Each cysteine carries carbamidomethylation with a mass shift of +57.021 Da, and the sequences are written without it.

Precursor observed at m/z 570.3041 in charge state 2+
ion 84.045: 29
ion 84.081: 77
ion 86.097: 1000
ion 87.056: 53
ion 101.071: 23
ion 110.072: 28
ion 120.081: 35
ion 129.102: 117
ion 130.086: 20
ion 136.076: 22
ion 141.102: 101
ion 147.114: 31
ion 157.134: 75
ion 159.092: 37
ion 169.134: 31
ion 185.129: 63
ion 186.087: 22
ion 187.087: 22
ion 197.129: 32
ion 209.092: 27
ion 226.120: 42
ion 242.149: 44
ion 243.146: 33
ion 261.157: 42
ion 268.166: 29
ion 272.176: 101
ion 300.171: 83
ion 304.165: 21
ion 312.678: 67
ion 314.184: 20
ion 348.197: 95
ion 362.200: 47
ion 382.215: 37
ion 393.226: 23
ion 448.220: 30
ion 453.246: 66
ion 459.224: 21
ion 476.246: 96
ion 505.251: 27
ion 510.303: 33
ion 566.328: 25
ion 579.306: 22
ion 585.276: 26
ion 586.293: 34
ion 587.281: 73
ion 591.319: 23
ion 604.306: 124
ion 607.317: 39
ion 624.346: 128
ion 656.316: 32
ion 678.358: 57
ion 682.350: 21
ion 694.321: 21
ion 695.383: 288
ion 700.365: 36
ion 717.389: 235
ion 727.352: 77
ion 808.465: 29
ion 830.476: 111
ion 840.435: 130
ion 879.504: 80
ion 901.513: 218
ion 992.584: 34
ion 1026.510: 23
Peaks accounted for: 147.114 y1+; 448.220 y3+; 585.276 y4+; 656.316 y5+; 727.352 y6+; 840.435 y7+; 1026.510 y8+; 300.171 b2+; 129.102 y1-H2O+; 130.086 y1-NH3+; 505.251 y8-NH3++; 272.176 a2+; 393.226 int. LAAH; 84.081 imm K-NH3; 86.097 imm L/I; 110.072 imm H; 159.092 imm W
Sequence: IWLAAHWDK
Confidence: confident, 99%
Mods: none | Error: +1.1 ppm | Share of listed intensity explained: 40% | Cleavages seen: 7 of 8 | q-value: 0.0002 | Measured neutral mass: 1138.594 Da | Residues whose order the peaks leave open: W7-D8

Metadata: The sample was sourced from Homo sapiens. The sample: material: cells; extract: anti-Flag immunoprecipitation. Proteins were digested with trypsin. The instrument was Q Exactive HF, and the fragmentation method was HCD.